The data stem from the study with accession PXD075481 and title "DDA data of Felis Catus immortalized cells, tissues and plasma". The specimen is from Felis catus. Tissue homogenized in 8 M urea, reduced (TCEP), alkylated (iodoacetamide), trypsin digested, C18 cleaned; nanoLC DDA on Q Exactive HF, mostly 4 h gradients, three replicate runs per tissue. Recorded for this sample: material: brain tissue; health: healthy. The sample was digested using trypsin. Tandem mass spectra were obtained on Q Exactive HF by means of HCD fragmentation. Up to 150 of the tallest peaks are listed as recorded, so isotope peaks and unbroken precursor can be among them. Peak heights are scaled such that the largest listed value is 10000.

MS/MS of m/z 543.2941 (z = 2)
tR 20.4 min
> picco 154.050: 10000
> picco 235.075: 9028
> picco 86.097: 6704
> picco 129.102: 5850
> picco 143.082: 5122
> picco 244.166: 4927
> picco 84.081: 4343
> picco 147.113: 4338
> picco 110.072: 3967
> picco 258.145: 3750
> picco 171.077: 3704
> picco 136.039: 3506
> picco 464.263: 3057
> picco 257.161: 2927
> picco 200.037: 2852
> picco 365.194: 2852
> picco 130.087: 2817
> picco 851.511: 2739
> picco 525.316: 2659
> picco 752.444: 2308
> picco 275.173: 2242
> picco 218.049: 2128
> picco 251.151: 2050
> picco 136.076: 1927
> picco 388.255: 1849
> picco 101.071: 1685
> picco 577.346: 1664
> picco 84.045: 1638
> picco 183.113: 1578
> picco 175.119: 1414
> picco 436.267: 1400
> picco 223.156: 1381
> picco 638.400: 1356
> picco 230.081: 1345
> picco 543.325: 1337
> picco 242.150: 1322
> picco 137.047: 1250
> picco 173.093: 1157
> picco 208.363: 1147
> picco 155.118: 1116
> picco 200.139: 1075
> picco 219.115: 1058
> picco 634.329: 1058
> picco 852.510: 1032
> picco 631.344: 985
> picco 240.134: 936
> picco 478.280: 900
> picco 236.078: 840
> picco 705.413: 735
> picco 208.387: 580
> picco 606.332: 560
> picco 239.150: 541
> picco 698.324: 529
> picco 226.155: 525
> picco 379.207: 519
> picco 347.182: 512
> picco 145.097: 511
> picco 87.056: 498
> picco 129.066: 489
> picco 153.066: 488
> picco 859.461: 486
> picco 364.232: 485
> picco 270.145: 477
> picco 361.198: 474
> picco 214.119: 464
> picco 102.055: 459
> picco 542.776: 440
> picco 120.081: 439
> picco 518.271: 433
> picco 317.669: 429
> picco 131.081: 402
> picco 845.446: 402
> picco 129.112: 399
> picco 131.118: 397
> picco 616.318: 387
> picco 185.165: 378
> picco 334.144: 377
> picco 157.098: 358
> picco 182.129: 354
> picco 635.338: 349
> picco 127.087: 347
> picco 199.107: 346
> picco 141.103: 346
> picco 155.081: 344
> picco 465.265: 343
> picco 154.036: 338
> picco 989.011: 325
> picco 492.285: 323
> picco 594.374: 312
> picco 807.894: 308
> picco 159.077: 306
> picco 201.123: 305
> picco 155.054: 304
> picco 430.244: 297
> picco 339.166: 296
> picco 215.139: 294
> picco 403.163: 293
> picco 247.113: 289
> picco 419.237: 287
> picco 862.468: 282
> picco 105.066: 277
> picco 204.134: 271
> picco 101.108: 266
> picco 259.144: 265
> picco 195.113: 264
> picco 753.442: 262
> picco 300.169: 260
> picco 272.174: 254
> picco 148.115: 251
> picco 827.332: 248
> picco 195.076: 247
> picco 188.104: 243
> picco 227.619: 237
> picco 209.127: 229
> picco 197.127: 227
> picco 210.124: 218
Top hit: SM(+15.99)VNLHIQK
ID confidence: secure
Runners-up: nothing close
Modifications: oxidation on M2
Calculated mass: 1084.5699 Da
Precursor mass error: +3.4 ppm
Intensity explained: 51%
Bonds covered: 7 of 8
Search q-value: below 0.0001
Source protein: CDGSH iron-sulfur domain-containing protein 2 (CISD1, A0ABI7Z8T9)
Position in protein: 139-147
Organism: Felis catus
Measured neutral mass: 1084.574 Da
Residues whose order the peaks leave open: S1-M2
Marked peaks:
mz,ion
147.11,y1+
275.17,y2+
388.26,y3+
525.32,y4+
638.40,y5+
752.44,y6+
851.51,y7+
235.08,b2+
334.14,b3+
698.32,b6+
129.10,y1-H2O+
130.09,y1-NH3+
257.16,y2-H2O+
258.15,y2-NH3+
171.08,b2-CH4SO+
270.15,b3-CH4SO+
634.33,b6-CH4SO+
364.23,LHI internal
365.19,NLH internal
379.21,HIQ internal
464.26,VNLH internal
478.28,NLHI internal
84.05,imm. Q-NH3
84.08,imm. K-NH3
86.10,imm. L/I
87.06,imm. N
101.07,imm. Q
101.11,imm. K
110.07,imm. H
148.12,y1+ M+1
236.08,b2+ M+1
465.27,VNLH internal M+1
635.34,b6-CH4SO+ M+1
753.44,y6+ M+1
852.51,y7+ M+1